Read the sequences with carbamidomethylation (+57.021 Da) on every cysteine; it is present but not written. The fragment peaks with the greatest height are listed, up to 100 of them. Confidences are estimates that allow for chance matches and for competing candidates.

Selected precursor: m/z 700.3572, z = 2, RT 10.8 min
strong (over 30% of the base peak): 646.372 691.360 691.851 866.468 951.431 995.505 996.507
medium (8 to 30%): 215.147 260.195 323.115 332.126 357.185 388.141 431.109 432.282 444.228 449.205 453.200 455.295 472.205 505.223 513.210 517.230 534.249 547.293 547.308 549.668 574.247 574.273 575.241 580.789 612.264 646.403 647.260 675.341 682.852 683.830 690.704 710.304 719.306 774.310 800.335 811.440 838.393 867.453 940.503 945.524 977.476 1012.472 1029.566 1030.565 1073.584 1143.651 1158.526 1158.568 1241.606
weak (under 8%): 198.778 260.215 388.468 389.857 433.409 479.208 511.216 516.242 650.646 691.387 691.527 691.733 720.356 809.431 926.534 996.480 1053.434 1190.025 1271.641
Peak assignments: 260.195 -> y2 | 432.282 -> y4 | 547.308 -> y5 | 646.372 -> y6 | 809.431 -> y7 | 866.468 -> y8 | 995.505 -> y9 | 1158.568 -> y10 | 1271.641 -> y11 | 534.249 -> b4 | 977.476 -> y9-18 | 516.242 -> b4-18 | 517.230 -> b4-17 | 574.247 -> b5-17 | 691.360 -> precursor-18^2 | 691.851 -> precursor-17^2 | 479.208 -> int(YVDT) | 996.507 -> y9 isotope
What it could be:
  QLYEGYVDTALK [very high]
Formula: C64H98N14O21
Cleavages seen: 9 of 11
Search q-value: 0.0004
Protein: WD repeat-containing protein 35 (Wdr35, Q8BND3)
Position in protein: 1039-1050
Organism: Mus musculus
Precursor neutral mass: 1398.700 Da

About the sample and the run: The sample is from Mus musculus. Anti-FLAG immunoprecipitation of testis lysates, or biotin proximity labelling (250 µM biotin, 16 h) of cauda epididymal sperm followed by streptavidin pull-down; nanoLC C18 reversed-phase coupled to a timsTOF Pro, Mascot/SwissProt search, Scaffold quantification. The sample: method: nanoLC-MS/MS, timsTOF Pro. The proteins had been digested by trypsin.